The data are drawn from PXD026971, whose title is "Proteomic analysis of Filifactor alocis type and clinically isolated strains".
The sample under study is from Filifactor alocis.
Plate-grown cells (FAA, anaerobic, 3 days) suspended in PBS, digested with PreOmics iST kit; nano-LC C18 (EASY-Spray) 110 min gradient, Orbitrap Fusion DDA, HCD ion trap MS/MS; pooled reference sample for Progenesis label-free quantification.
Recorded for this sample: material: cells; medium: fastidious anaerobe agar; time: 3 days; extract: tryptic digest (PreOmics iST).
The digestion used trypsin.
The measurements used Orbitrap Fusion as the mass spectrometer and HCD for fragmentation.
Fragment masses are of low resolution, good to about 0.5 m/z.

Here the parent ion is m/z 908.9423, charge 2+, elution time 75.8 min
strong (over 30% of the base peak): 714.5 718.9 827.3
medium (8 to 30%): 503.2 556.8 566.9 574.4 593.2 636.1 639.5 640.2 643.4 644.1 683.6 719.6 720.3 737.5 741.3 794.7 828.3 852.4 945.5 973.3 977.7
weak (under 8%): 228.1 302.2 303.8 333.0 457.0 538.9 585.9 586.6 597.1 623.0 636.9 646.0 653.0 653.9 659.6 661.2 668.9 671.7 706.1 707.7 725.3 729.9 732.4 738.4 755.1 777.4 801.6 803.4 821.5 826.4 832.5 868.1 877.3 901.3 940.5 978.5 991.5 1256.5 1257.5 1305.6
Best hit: GLMGDSSDNIPGVAGIGEK
Confidence: strong
Other possibilities: none
Elemental formula: C75H125N21O29S
Error: +1.5 ppm
From protein: DNA polymerase I (polA, D6GPI6)
Residues: 180-198
Stretches of unproven order: G1-M3, D5-S6, S7-N9, P11-V13, G15-I16, G17-K19
Labelled peaks:
827.3 → y9
828.3 → y9 M+1
574.4 → y6
503.2 → y5
973.3 → b10-NH3
729.9 → y15^2
1256.5 → y13
940.5 → y10
333.0 → y3
877.3 → b9
302.2 → b3
1257.5 → y13 M+1